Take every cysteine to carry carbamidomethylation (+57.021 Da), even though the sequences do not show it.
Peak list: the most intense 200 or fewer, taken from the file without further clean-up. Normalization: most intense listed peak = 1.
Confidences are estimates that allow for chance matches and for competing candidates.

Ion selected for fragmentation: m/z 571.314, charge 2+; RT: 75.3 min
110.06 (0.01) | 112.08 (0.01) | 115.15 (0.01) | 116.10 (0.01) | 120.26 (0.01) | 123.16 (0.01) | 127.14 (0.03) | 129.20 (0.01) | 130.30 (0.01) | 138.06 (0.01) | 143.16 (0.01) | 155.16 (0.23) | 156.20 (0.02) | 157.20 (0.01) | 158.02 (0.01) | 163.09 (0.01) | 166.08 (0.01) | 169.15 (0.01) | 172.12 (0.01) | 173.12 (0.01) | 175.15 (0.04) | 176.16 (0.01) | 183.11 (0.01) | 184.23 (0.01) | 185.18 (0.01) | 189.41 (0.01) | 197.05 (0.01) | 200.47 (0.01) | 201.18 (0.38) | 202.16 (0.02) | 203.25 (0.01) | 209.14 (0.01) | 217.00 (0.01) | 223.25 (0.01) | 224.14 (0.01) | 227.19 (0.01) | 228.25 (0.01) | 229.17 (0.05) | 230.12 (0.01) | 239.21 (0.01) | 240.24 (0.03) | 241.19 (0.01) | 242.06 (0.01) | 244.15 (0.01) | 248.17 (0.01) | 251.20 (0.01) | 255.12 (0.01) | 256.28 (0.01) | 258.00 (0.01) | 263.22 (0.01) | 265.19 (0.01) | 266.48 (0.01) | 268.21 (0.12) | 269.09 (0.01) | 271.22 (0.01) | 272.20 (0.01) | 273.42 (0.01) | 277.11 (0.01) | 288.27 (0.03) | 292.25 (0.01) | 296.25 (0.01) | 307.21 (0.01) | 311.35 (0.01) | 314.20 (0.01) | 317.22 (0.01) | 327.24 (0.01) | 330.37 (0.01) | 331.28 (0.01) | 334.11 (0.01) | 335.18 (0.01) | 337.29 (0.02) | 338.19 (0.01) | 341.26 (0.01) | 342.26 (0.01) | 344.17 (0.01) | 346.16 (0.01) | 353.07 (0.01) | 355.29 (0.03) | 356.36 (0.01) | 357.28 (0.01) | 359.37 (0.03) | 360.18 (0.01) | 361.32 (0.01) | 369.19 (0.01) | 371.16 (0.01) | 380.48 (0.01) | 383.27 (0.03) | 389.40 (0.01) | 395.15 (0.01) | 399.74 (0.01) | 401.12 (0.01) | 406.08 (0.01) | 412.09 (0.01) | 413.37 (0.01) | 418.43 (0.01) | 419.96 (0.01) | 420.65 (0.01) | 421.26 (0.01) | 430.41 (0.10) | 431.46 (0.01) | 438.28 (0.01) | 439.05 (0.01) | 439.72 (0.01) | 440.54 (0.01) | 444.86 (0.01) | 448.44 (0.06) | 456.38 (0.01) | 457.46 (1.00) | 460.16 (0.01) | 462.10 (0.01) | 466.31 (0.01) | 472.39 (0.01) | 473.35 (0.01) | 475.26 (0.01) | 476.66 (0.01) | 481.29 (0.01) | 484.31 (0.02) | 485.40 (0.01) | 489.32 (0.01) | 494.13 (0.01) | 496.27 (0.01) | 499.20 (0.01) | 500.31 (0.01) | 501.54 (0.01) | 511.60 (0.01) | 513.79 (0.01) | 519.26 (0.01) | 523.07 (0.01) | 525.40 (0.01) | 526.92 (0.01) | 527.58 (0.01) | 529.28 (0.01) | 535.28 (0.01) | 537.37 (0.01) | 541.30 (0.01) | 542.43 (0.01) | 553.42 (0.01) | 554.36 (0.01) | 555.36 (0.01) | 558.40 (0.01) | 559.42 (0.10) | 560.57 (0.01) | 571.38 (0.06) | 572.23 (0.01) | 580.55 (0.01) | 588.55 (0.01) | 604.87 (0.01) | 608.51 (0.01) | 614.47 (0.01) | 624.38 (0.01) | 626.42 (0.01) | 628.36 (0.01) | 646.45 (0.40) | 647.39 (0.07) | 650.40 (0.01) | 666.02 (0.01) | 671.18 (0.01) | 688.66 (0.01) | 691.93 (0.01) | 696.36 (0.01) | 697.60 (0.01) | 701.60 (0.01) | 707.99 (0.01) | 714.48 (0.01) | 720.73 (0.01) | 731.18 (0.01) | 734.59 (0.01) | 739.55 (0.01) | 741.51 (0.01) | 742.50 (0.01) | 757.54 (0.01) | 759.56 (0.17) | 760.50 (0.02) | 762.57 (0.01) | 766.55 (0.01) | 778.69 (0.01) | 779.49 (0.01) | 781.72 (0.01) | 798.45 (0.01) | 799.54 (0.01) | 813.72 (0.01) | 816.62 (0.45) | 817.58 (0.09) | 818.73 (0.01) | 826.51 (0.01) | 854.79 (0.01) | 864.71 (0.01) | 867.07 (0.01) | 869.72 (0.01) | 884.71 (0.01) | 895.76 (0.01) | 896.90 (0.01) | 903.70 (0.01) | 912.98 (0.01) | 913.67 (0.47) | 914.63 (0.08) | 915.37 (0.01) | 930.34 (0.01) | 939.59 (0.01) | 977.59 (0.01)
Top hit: DIPGLSEAALR
P(correct): 99%
Other possibilities: none found
Modifications: none
Chemical formula: C49H84N14O17
Backbone bonds with an ion: 9 of 10
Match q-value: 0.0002
From protein: DNA-directed RNA polymerase subunit beta (rpoB, Q9RVV9)
Position in protein: 764-774
Protein's organism: Deinococcus radiodurans
Order taken from the database: D1-I2
Fragment annotation: 175.15 = y(1), 201.18 = a(2), 229.17 = b(2), 288.27 = y(2), 355.29 = a(4), 359.37 = y(3), 360.18 = y(3) 13C, 383.27 = b(4), 430.41 = y(4), 431.46 = y(4) 13C, 448.44 = y(9)-H2O²⁺, 457.46 = y(9)²⁺, 559.42 = y(5), 560.57 = y(5) 13C, 646.45 = y(6), 647.39 = y(6) 13C, 759.56 = y(7), 760.50 = y(7) 13C, 816.62 = y(8), 817.58 = y(8) 13C, 913.67 = y(9), 914.63 = y(9) 13C

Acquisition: Protein digestion was performed with trypsin. The fragments were produced by HCD. The fragment scans are low resolution (about ±0.5 m/z).